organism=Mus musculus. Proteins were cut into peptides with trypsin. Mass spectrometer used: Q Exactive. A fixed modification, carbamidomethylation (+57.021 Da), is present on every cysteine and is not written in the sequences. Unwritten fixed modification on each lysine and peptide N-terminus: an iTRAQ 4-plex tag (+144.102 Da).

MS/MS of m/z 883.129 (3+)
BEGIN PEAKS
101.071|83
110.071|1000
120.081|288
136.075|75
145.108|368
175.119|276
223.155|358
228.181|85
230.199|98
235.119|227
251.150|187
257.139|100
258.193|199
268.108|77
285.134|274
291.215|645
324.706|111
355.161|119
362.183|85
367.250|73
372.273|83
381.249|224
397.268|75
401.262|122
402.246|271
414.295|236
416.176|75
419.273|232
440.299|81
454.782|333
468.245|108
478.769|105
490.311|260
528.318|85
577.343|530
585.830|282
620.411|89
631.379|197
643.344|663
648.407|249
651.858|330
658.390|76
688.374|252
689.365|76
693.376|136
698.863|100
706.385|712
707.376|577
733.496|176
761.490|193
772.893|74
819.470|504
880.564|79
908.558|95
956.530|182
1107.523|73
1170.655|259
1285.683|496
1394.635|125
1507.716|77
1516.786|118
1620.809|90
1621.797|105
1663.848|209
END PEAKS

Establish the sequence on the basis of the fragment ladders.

The precursor's neutral mass is 2646.365 Da, given m/z 883.129 and charge 3+.

With water plus a proton (19.018) as the starting point, the y ladder from the C-terminus reads:
y1 291.215: +272.197 = K(+144.10)
y2 419.273: +128.058 = Q
y3 490.311: +71.038 = A
y4 577.343: +87.032 = S
y5 706.385: +129.042 = E
y6 819.470: +113.085 = L/I
y7 956.530: +137.060 = H
Delta mass, final y ion to intact peptide (MH+): 1690.84 = an open gap

Reading from the N-terminal end, the b series starts at a proton (1.007):
b1 258.193: +257.186 = L/I with the terminal +144.10
b2 414.295: +156.102 = R
b4 648.407: +234.112 = perhaps A + Y, or F + S, or H + P (order unknown)
b5 761.490: +113.083 = L/I
b6 908.558: +147.068 = F
b8 1170.655: +262.097 = perhaps D + F, or M + M (order unknown)
b9 1285.683: +115.028 = D

Given the precursor mass, the b ion at 1285.683 and the y ion at 956.530 break bonds that are 406.17 apart: an open gap

Putting the steps together: LR(234.112 Da)LF(262.097 Da)D(406.17 Da)HLESAQK. This is not a full sequence. Mass does not tell L from I, so L stands for either.

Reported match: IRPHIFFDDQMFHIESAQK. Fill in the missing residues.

234.112 = PH (calculated 234.112)
262.097 = FD (calculated 262.095)
406.17 = QMF (calculated 406.167)
Peptide mass: 2646.362 Da (calculated).

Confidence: 99%
Ions assigned: immonium Q 101.07, immonium H 110.07, immonium F 120.08, tag ion 145.11, internal HI-CO 223.16, a_1 230.20, internal PH 235.12, internal HI 251.15, internal FH-CO 257.14, b_1 258.19, internal FH 285.13, y_1 291.22, b_4 2+ 324.71, b_5 2+ 381.25, b_2-NH3 397.27, y_2-H2O 401.26, y_2-NH3 402.25, b_2 414.30, internal MFH 416.18, y_2 419.27, b_6 2+ 454.78, y_7 2+ 478.77, y_3 490.31, b_7 2+ 528.32, y_4 577.34, b_8 2+ 585.83, a_4 620.41, b_4-NH3 631.38, b_9 2+ 643.34, b_4 648.41, y_5-H2O 688.37, y_5-NH3 689.37, b_10-NH3 2+ 698.86, y_5 706.39, b_10 2+ 707.38, a_5 733.50, b_5 761.49, b_11 2+ 772.89, y_6 819.47, a_6 880.56, b_6 908.56, y_7 956.53, b_8 1170.66, b_9 1285.68